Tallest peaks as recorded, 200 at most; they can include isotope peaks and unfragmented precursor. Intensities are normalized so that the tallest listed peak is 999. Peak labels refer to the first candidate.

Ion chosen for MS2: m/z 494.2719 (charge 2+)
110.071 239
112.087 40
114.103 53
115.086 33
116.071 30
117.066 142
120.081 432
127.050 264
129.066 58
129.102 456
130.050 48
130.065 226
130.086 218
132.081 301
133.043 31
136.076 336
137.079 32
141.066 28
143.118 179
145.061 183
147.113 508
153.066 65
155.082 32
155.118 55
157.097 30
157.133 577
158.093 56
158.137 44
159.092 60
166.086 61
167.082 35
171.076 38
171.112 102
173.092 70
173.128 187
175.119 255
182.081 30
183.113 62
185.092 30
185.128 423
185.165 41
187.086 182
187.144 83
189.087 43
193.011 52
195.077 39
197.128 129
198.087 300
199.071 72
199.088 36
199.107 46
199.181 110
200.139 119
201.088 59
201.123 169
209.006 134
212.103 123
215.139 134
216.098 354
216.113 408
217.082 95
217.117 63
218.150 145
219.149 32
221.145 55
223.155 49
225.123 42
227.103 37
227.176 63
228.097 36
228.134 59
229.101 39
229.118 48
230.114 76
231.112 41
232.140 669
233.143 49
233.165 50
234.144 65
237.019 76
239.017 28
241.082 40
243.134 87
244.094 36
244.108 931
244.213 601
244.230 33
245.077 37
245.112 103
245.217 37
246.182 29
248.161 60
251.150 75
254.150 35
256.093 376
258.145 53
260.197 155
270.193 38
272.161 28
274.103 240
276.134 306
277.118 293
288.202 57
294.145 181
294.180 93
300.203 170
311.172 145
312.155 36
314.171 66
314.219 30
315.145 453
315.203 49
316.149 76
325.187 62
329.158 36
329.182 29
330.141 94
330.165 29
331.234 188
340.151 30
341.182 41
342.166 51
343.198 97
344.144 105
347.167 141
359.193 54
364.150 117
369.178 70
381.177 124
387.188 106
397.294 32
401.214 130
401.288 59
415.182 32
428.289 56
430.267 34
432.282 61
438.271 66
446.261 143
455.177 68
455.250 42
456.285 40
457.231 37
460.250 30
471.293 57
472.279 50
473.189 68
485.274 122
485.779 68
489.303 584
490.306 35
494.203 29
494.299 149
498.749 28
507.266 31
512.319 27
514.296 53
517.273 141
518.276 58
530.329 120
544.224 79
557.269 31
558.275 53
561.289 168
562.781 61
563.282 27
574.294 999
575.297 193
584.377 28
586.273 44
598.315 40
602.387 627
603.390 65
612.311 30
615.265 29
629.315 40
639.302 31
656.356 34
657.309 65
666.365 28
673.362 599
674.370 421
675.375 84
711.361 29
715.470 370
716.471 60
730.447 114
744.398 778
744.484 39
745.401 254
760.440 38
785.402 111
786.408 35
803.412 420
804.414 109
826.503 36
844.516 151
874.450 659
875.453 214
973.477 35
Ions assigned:
y1 +K 147.11
y2 +A 218.15
y3 +L 331.23
y4 +D 446.26
y5 +D 561.29
y7 +EL 803.41
y8 +A 874.45
b2 +IA 185.13
b3 +E 314.17
b6 +LDD 657.31
y1-18 129.10
y1-17 130.09
y2-18 200.14
y2-17 201.12
y6-18 656.36
y7-18 785.40
b6-18 639.30
a2 157.13
a6 629.32
a2 13C 158.14
y7-18 13C 786.41
y7 13C 804.41
y8 13C 875.45
Matches:
- IAELDDLAK (confidence 99%)
Mods: none | Precursor mass error: +0.8 ppm | Matched intensity: 19% | Bond coverage: 8 of 8 | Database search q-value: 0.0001 | Stretches of unproven order: none
Apparently also in the isolation window: GSELLGTALK, 2+, precursor 494.79. Ions: b2 145.06, y2 260.20, b3 274.10, b4 387.19, y4 432.28, y5 489.30, y6 602.39, y7 715.47, y8 844.52

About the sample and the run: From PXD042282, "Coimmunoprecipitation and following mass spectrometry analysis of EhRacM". Species: Entamoeba histolytica HM-1:IMSS. Conditions of this sample: strain: HM-1:IMSS; material: trophozoites; genotype: HA-EhRacM overexpression; treatment: DSP crosslinking; medium: BIS medium; extract: anti-HA co-immunoprecipitation eluate. The protease here was trypsin. MS/MS acquired on Orbitrap Fusion Lumos.